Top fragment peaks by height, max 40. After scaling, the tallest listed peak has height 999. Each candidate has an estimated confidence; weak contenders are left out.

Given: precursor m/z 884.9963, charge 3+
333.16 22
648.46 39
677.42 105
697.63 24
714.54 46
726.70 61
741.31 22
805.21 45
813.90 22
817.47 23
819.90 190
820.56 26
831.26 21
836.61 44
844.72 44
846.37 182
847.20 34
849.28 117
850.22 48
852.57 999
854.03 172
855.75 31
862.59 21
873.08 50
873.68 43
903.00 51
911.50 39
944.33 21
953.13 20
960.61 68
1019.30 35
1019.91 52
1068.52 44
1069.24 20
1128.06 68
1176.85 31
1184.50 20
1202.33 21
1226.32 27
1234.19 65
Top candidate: VSDSESEDPQKGPAS[Phospho]DS[Phospho]EAEDASR
Assignment confidence: more likely than not
Next best: VSDSESEDPQKGPAS[Phospho]DSEAEDAS[Phospho]R [less likely]
Same sequence; the site is what is uncertain.
Measured neutral mass: 2651.967 Da
Peak labels (first sequence): y3 at 333.16; y8 at 944.33; y10 at 1226.32; y16²⁺ at 903.00; y17²⁺ at 960.61; y19²⁺ at 1068.52; y22²⁺ at 1234.19; b8 at 849.28; b11 at 1202.33; b14²⁺ at 714.54; y13-H3PO4²⁺ at 677.42; y14-H3PO4²⁺ at 741.31; y16-H3PO4²⁺ at 854.03; y17-H3PO4²⁺ at 911.50; b8-H2O at 831.26; b11-H2O at 1184.50; y8-H3PO4 or b16-H2O²⁺ at 846.37; parent-H3PO4³⁺ at 852.57; b8+i at 850.22

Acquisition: The biological material was derived from Mus musculus. Enzyme: trypsin. Mass spectrometer LTQ Orbitrap, fragmentation CID. Expect fragment mass errors of up to 0.5 m/z.